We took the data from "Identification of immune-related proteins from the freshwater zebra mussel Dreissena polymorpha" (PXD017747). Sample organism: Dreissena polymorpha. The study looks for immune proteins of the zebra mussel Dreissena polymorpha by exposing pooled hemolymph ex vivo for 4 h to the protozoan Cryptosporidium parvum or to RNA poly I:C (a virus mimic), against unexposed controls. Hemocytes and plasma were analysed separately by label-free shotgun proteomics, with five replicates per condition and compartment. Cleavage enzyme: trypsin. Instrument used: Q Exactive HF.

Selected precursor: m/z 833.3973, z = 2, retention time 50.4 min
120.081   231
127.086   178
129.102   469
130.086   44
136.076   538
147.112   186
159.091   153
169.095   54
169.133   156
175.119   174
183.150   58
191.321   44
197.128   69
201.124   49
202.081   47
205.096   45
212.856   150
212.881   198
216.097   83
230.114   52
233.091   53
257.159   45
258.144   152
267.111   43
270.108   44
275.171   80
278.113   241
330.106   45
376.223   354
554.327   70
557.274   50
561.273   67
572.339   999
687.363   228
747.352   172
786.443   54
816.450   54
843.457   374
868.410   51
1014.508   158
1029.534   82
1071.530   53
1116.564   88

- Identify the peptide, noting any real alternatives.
  1. YNTGNSWGVDPVTQK: firm, 99%

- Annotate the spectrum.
  y1-H2O 129.102, y1-NH3 130.086, Y immonium 136.076, y1 147.112, W immonium 159.091, internal-PV-CO 169.133, internal-PV 197.128, internal-VT 201.124, internal-NS 202.081, internal-NT 216.097, internal-TQ 230.114, y2-H2O 257.159, y2-NH3 258.144, y2 275.171, b2 278.113, y5-H2O 554.327, y5 572.339, y6 687.363, y8 843.457, y9 1029.534, y10 1116.564

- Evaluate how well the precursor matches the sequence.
  We calculate m/z 833.3970, so the error is +0.4 ppm.

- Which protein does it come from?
  Chitin-binding type-4 domain-containing protein (DPMN_153369, A0A9D4FNR9), residues 260 to 274; it is shared, with other genes numbering 2.

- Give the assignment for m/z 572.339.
  m/z 572.339 represents y5, namely the last 5 residues (PVTQK), charge 1+.